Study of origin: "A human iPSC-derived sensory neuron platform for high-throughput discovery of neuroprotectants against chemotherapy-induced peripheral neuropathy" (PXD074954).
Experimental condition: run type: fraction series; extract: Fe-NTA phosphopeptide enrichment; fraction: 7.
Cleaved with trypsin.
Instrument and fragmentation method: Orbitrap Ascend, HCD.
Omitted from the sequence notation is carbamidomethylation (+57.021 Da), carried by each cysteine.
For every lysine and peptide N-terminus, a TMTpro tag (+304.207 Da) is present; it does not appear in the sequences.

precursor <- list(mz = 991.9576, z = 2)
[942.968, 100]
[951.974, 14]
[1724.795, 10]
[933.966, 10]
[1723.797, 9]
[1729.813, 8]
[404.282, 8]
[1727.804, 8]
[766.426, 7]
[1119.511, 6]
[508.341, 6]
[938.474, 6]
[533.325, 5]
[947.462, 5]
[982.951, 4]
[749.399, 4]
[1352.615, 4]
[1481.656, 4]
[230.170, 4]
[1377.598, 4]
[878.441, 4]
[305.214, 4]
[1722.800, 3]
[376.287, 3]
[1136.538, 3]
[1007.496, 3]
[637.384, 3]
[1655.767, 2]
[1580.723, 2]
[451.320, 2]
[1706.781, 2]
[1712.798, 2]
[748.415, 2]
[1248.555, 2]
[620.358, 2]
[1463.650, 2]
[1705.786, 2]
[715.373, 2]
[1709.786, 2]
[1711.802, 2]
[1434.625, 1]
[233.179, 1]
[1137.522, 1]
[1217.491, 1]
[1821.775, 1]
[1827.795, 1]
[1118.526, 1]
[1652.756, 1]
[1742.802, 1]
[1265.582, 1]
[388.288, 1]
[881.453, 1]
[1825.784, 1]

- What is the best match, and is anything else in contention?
  VESEES(+79.97)GDEEGK (prob. 0.99)

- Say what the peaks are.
  y(1) = 451.320; y(2) = 508.341; y(3) = 637.384; y(4) = 766.426; y(5) = 881.453; y(6) = 938.474; b(1) = 404.282; b(2) = 533.325; b(3) = 620.358; b(4) = 749.399; b(5) = 878.441; b(8) = 1217.491; y(4)-H2O = 748.415; y(7)-H3PO4 = 1007.496; y(8)-H3PO4 = 1136.538; y(9)-H3PO4 = 1265.582; y(10)-H3PO4 = 1352.615; y(11)-H3PO4 = 1481.656; b(6)-H3PO4 = 947.462; b(8)-H3PO4 = 1119.511; b(9)-H3PO4 = 1248.555; b(10)-H3PO4 = 1377.598; b(11)-H3PO4 = 1434.625; a(1) = 376.287; p-H3PO4²⁺ = 942.968; p-H2O²⁺ = 982.951; tag ion = 305.214

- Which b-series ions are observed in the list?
  b1, b2, b3, b4, b5 and b8.

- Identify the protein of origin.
  Protein phosphatase 1 regulatory subunit 7 (PPP1R7, Q15435), residues 22 to 33.

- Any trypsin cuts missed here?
  Zero missed sites.